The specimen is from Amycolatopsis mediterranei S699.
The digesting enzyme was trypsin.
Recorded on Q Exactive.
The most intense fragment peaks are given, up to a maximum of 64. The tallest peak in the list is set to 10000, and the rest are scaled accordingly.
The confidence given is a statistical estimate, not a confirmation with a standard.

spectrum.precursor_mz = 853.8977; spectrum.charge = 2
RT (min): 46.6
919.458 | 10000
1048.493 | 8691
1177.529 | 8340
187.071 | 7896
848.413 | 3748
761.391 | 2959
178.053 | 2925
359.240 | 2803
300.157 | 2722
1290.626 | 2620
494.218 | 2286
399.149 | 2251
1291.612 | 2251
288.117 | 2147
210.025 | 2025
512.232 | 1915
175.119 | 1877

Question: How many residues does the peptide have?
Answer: 15 residues.

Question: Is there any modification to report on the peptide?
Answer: No.

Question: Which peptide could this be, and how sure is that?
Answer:
1) ETGELEEASWTDALR: firm, 99%

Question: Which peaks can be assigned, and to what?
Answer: 175.119 y1 +R; 359.240 y3 +AL; 761.391 y6 +WTD; 848.413 y7 +S; 919.458 y8 +A; 1048.493 y9 +E; 1177.529 y10 +E; 1290.626 y11 +L; 288.117 b3 +ETG; 399.149 b4-H2O; 512.232 b5-H2O; 187.071 int GE

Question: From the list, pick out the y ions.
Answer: y1, y3, y6, y7, y8, y9, y10 and y11.

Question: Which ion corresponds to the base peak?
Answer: m/z 919.458: y8, the last 8 residues (ASWTDALR), charge 1+.